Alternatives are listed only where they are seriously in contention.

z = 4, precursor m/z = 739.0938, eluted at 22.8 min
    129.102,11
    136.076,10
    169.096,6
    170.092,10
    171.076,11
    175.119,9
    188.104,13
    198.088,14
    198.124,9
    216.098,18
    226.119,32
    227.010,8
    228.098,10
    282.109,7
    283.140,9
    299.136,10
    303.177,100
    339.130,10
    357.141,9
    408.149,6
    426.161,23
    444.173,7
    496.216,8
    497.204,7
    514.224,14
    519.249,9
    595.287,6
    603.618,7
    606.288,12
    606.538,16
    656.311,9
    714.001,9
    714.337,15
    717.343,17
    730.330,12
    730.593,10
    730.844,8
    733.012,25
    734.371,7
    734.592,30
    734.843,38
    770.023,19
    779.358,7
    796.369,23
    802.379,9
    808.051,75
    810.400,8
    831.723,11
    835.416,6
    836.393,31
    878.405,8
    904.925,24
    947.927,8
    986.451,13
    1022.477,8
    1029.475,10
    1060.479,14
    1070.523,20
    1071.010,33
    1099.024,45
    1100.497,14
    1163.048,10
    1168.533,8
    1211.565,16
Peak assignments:
mz,ion
175.119,y1 +R
303.177,y2 +Q
519.249,y4 +TD
656.311,y5 +H
1029.475,y8 +EML
836.393,y14++
904.925,y15++ +H
603.618,y15+++
986.451,y16++ +Y
1070.523,y18++ +PA
714.001,y18+++
1099.024,y19++ +G
733.012,y19+++
1163.048,y20++ +Q
1211.565,y21++ +P
808.051,y21+++
831.723,y22+++ +A
216.098,b2 +QS
198.088,b2-H2O
299.136,b3-H2O
357.141,b4-NH3
444.173,b5-NH3
514.224,b6-H2O
796.369,b9-H2O
188.104,a2
734.592,precursor-H2O++++
734.843,precursor-NH3++++
169.096,internal AP
198.124,internal PQ-CO
226.119,internal PQ
283.140,internal PQG
136.076,immonium Y
714.337,y18+++ M+1
Candidate: QSTGSAPQGPAYHGVNRTDEMLHTDQR
Posterior probability: 99%
Close rivals: none
Molecular formula: C121H189N41O44S; Error: -2.4 ppm; Share of listed intensity explained: 67%; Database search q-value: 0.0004; From protein: AT-rich interactive domain-containing protein 1A (ARID1A, O14497); Position in protein: 1512-1538; Taxon: Homo sapiens; Measured neutral mass: 2952.346 Da; Residues whose order the peaks leave open: Q1-S2, T3-S5, P10-A11, G14-D19, E20-L22, T24-D25

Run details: Organism: Homo sapiens. The protein sample was treated with trypsin for digestion. Instrument used: Orbitrap Exploris 480. Fragmentation used: HCD.